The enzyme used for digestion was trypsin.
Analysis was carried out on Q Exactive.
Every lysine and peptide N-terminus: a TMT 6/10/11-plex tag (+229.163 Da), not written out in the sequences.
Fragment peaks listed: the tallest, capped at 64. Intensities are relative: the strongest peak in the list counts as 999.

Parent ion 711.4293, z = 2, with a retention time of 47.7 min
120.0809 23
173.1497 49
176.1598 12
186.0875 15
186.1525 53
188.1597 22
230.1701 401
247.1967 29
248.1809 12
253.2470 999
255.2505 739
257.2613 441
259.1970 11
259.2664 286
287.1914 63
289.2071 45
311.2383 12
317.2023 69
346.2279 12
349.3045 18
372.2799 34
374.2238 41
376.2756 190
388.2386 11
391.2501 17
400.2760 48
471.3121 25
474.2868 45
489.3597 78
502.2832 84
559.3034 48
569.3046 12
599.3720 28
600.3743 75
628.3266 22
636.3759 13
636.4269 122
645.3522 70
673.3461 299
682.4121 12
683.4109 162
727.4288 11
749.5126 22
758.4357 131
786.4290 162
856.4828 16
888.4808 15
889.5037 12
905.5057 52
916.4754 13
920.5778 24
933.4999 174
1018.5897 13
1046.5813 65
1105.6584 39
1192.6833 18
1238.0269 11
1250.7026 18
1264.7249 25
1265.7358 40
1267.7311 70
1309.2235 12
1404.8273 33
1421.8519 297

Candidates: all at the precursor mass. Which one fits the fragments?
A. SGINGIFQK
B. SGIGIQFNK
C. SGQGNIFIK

The answer is C. Matched ions (b and y): 5 for A, 5 for B and 14 for C.

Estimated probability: 99%
Peaks accounted for:
376.2756: y1+
489.3597: y2+
636.4269: y3+
749.5126: y4+
920.5778: y6+
1105.6584: y8+
317.2023: b1+
374.2238: b2+
502.2832: b3+
559.3034: b4+
673.3461: b5+
786.4290: b6+
933.4999: b7+
1046.5813: b8+
916.4754: b7-NH3+
289.2071: a1+
346.2279: a2+
474.2868: a3+
645.3522: a5+
758.4357: a6+
905.5057: a7+
1018.5897: a8+
1421.8519: precursor+
120.0809: immonium F
230.1701: tag ion